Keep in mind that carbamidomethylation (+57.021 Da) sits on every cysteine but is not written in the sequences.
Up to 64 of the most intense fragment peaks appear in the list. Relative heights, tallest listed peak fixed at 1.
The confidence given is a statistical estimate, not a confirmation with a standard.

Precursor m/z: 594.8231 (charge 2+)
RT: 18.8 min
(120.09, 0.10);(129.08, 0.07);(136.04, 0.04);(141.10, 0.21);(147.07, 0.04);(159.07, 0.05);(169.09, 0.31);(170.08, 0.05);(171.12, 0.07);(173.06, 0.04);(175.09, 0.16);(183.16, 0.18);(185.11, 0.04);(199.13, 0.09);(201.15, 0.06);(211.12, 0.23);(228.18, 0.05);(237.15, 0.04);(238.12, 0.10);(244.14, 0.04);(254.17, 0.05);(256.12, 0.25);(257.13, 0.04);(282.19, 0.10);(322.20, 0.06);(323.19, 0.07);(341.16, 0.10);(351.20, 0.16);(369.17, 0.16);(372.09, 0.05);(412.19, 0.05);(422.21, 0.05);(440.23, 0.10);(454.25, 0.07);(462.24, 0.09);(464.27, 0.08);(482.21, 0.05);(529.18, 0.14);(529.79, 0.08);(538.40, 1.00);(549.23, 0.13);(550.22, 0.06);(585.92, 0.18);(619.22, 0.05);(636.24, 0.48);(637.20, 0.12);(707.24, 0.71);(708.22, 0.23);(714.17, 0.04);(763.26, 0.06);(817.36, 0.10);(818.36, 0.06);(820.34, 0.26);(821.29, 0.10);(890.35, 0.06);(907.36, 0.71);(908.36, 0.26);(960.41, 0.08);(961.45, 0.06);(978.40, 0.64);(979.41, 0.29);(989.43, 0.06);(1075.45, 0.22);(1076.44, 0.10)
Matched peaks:
175.09: y1
183.16: a2
211.12: b2
254.17: a3
256.12: y2-H2O
282.19: b3
341.16: a4
351.20: b4-H2O
369.17: b4
462.24: y4
464.27: b5-H2O
482.21: b5
529.18: y11-H2O++
538.40: y11++
549.23: y5
550.22: y5 13C
585.92: p-H2O++
619.22: y6-NH3
636.24: y6
637.20: y6 13C
707.24: y7
708.22: y7 13C
820.34: y8
821.29: y8 13C
890.35: y9-NH3
907.36: y9
908.36: y9 13C
960.41: y10-H2O
978.40: y10
979.41: y10 13C
1075.45: y11
1076.44: y11 13C
Best hit: IPASLASSGMVR
Assignment confidence: very strong
Mods: none | Elemental formula: C50H89N15O16S | Theoretical neutral mass: 1187.6332 Da | Error: -1.3 ppm | Intensity explained: 76% | Protein match: Ada2a-containing complex component 3, isoform D (Atac3, M9NFF9) | Species: Drosophila melanogaster | Observed mass: 1187.632 Da | Residues whose order the peaks leave open: G9-V11

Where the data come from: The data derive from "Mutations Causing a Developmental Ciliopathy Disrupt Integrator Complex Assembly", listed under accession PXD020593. The study covers Drosophila melanogaster and Homo sapiens. Sample details: strain: S2. The digest was prepared with trypsin. Data acquired on Orbitrap Fusion. Fragment m/z values are accurate only to about 0.5.